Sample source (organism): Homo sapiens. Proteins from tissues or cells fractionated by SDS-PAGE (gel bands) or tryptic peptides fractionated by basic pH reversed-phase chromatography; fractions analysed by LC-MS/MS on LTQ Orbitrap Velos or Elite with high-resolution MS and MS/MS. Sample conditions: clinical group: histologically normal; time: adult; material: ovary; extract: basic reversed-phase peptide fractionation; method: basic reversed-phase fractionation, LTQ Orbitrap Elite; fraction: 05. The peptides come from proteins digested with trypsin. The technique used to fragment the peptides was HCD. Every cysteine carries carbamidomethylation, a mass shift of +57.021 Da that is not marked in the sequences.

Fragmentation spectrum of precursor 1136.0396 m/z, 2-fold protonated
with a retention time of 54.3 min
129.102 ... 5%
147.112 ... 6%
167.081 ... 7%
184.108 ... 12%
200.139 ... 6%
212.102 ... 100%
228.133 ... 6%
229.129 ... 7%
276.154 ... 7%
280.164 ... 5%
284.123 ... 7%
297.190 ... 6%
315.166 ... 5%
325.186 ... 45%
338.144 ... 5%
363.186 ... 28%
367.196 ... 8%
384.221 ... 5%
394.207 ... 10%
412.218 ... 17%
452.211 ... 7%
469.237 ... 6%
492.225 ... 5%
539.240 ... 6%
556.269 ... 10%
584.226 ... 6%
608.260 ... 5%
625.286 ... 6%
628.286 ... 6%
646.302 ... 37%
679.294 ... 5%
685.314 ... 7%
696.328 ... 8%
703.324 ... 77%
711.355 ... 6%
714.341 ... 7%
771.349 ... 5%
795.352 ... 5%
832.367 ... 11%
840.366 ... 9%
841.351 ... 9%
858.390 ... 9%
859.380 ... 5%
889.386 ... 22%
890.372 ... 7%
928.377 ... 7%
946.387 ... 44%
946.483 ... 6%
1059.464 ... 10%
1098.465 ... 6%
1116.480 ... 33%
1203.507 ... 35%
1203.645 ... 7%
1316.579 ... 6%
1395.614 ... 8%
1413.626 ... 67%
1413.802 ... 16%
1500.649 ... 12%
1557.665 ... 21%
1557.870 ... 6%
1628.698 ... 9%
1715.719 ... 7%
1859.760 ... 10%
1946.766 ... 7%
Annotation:
147.112,y1 +K
276.154,y2 +E
363.186,y3 +S
492.225,y4 +E
646.302,y6 +PG
703.324,y7 +G
832.367,y8 +E
889.386,y9 +G
212.102,b2 +PN
325.186,b3 +L
412.218,b4 +S
469.237,b5 +G
556.269,b6 +S
714.341,b8 +SA
858.390,b10 +GS
129.102,y1-18
628.286,y6-18
685.314,y7-18
394.207,b4-18
452.211,b5-17
539.240,b6-17
625.286,b7-18
696.328,b8-18
184.108,a2
297.190,a3
384.221,a4
200.139,int(NL-28)
228.133,int(NL)
284.123,int(EGP)
315.166,int(NLS)
Possible sequences:
#1 PNLSGSSAGSPLSGLGGEGPGESEK - 99%
PTMs: none
Chemical formula: C93H151N27O39
Precursor error: -0.7 ppm
Matched intensity: 54%
Bond coverage: 15 of 24
Species: Homo sapiens
Measured neutral mass: 2270.065 Da